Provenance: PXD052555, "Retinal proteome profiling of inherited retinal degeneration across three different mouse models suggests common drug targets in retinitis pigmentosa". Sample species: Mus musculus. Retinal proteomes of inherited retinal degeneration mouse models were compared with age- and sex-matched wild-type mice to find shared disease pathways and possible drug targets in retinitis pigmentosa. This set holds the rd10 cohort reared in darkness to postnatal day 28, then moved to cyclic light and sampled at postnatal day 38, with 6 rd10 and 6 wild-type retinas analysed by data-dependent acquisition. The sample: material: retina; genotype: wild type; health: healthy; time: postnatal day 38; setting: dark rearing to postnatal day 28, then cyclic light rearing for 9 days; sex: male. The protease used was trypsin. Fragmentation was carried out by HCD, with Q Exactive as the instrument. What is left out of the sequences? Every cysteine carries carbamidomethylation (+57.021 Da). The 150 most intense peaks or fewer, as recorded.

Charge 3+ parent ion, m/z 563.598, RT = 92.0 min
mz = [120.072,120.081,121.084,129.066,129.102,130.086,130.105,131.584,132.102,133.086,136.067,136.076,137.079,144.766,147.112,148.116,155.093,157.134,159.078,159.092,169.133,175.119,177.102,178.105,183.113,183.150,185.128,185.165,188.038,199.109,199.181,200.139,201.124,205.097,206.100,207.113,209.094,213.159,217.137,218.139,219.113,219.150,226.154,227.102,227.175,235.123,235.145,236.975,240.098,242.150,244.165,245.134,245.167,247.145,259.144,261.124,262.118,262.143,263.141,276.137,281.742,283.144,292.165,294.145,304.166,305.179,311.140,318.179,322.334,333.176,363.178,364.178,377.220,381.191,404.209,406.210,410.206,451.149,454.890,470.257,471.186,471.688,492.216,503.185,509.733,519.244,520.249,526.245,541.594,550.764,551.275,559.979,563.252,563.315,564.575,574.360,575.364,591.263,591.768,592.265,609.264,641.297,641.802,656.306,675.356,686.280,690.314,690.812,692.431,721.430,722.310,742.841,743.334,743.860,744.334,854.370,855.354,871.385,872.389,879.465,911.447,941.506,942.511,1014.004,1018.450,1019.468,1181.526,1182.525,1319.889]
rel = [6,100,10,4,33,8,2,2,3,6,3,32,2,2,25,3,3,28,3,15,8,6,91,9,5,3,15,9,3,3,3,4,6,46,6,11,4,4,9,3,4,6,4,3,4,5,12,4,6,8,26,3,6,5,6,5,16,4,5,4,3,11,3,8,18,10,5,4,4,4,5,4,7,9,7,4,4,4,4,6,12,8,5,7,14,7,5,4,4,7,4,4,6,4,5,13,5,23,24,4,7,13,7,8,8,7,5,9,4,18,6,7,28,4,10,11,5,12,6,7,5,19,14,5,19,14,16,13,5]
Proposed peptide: GFGFVYFQSHDAADK (prob. 0.90)
PTMs: none
Formula: C79H105N19O23
Calculated mass: 1687.7631 Da
Matched intensity: 53%
Backbone bonds with an ion: 12 of 14
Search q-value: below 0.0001
Stretches of unproven order: G1-F2, F4-V5
Matched peaks:
147.112	y(1)
262.143	y(2)
333.176	y(3)
404.209	y(4)
519.244	y(5)
656.306	y(6)
743.334	y(7)
871.385	y(8)
1018.450	y(9)
509.733	y(9)++
1181.526	y(10)
591.263	y(10)++
742.841	y(13)++
205.097	b(2)
262.118	b(3)
129.102	y(1)-H2O
130.086	y(1)-NH3
854.370	y(8)-NH3
177.102	a(2)
219.150	int FV-CO
235.145	int VY-CO
247.145	int FV
263.141	int VY
283.144	int YF-CO
304.166	int GFV
311.140	int YF
410.206	int FVY
120.081	imm(F)
136.076	imm(Y)
121.084	imm(F) 13C
130.105	y(1)-H2O 13C
137.079	imm(Y) 13C
148.116	y(1) 13C
178.105	a(2) 13C
206.100	b(2) 13C
520.249	y(5) 13C
591.768	y(10)++ 13C
592.265	y(10)++ 13C2
744.334	y(7) 13C
872.389	y(8) 13C
1182.525	y(10) 13C